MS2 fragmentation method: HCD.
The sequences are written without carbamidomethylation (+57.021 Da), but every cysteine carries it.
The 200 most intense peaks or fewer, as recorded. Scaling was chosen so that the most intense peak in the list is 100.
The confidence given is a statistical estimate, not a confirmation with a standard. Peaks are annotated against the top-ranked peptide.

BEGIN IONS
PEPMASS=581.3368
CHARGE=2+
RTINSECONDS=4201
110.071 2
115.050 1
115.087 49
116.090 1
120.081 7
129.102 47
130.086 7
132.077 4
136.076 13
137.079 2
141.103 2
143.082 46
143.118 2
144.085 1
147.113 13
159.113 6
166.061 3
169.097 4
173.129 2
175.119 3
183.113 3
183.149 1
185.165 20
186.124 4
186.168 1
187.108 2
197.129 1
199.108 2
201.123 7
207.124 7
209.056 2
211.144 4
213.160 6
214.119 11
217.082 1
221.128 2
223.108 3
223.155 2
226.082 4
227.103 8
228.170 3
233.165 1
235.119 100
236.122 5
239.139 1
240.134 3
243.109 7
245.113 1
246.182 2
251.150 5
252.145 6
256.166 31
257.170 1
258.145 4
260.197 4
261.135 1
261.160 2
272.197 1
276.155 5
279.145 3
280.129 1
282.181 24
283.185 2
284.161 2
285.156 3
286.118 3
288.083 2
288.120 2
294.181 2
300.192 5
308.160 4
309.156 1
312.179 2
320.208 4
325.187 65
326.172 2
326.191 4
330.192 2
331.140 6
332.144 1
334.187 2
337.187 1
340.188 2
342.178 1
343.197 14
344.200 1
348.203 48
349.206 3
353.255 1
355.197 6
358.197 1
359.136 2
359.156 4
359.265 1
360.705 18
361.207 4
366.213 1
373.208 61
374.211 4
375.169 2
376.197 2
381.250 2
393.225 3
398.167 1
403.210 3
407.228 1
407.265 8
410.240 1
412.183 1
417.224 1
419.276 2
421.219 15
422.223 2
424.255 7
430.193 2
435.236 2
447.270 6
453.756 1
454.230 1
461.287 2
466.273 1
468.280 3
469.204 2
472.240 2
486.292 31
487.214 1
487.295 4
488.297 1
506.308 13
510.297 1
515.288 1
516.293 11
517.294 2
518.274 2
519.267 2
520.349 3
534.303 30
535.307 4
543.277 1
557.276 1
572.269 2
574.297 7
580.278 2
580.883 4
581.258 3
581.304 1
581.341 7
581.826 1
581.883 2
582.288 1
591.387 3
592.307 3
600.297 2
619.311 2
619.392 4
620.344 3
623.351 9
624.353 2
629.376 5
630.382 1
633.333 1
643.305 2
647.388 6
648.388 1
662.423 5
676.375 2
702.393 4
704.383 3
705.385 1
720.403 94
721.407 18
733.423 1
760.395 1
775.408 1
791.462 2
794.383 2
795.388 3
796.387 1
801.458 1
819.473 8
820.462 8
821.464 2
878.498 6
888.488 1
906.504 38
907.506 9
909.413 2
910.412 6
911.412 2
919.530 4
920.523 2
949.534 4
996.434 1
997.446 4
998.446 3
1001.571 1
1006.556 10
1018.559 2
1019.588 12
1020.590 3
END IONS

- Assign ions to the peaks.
  - imm. H, 110.071
- a1, 115.087
- a1 13C, 116.090
- y1-H2O, 129.102
- y1-NH3, 130.086
- b1, 143.082
- b1 13C, 144.085
- y1, 147.113
- int SV-CO, 159.113
- int SV-H2O, 169.097
- int IS-CO, 173.129
- int IS-H2O, 183.113
- int LP-CO, 183.149
- int SV, 187.108
- int VP, 197.129
- int PE-CO, 199.108
- int IS, 201.123
- int PH-CO, 207.124
- int LP, 211.144
- int HL-CO, 223.155
- int PE, 227.103
- a2, 228.170
- int PH, 235.119
- int PH 13C, 236.122
- int HL, 251.150
- b2, 256.166
- b2 13C, 257.170
- y2-H2O, 258.145
- y2, 276.155
- int ISV-H2O, 282.181
- int ISV-H2O 13C, 283.185
- int SVP, 284.161
- int ISV, 300.192
- y5^2, 312.179
- b3-H2O, 325.187
- b3-H2O 13C, 326.191
- int VPH, 334.187
- int LPE, 340.188
- b3, 343.197
- b3 13C, 344.200
- int PHL, 348.203
- int PHL 13C, 349.206
- y3-H2O, 355.197
- y6^2, 360.705
- y6^2 13C, 361.207
- y3, 373.208
- y3 13C, 374.211
- y7^2, 410.240
- int SVPH, 421.219
- int SVPH 13C, 422.223
- b4-H2O, 424.255
- int VPHL, 447.270
- y8^2, 453.756
- y4-H2O, 468.280
- y4, 486.292
- y4 13C, 487.295
- y4 13C2, 488.297
- y9^2, 510.297
- int PHLPE, 574.297
- y5, 623.351
- y5 13C, 624.353
- b6, 676.375
- y6-H2O, 702.393
- y6, 720.403
- y6 13C, 721.407
- y7-H2O, 801.458
- y7, 819.473
- y8-H2O, 888.488
- y8, 906.504
- y8 13C, 907.506
- y9-H2O, 1001.571
- y9, 1019.588
- y9 13C, 1020.590

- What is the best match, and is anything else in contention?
  (+43.01)-VISVPHLPEK
Confidence: 99%

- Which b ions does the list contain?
  b1, b2, b3 and b6.

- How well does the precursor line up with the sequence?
  Calc. m/z 581.3350, error +3.2 ppm.

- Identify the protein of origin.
  Sorting nexin-18 (SNX18, Q96RF0), residues 329 to 338 (not unique: other genes encoding it, 1).